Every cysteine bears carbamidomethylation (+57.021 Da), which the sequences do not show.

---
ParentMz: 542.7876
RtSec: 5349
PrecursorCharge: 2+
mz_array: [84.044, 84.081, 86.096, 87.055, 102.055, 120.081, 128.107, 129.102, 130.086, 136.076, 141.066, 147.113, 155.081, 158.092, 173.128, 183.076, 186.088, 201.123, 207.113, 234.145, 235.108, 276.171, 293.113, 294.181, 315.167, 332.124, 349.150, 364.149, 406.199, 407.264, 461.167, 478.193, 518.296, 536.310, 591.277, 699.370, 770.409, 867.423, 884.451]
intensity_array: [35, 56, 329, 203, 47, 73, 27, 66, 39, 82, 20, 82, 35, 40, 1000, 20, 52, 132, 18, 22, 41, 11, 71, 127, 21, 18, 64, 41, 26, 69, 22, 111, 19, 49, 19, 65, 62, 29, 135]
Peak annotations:
- a2, 173.13
- imm. L/I, 86.10
- imm. N, 87.06
- y7, 884.45
- b2, 201.12
- y2, 294.18
- internal NAYE, 478.19
- imm. Y, 136.08
- y1, 147.11
- imm. F, 120.08
- internal YE, 293.11
- y3, 407.26
- y1-H2O, 129.10
- y5, 699.37
- internal NAY, 349.15
- y6, 770.41
- imm. K-NH3, 84.08
- internal NA, 186.09
- y4, 536.31
- imm. E, 102.06
- internal AYE, 364.15
- internal AY, 235.11
- internal NA-CO, 158.09
- y1-NH3, 130.09
- imm. E-H2O, 84.04
- y7-NH3, 867.42
- internal YEI, 406.20
- b3, 315.17
- y4-H2O, 518.30
- internal AY-CO, 207.11
- y2-H2O, 276.17
Match: SLNAYEIFK, 0.99
Chemical formula: C51H77N11O15
Precursor mass error: +0.5 ppm
Matched intensity: 95%
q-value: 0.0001
Neutral mass: 1083.561 Da
Residues the ladder does not order: S1-L2

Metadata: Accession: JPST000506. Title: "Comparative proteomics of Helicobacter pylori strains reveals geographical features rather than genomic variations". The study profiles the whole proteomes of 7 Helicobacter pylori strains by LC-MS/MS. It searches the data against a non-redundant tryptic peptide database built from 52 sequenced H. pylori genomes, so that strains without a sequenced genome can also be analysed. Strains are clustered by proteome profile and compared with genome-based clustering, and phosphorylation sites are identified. Recorded for this sample: organism: Helicobacter pylori. Protease: trypsin.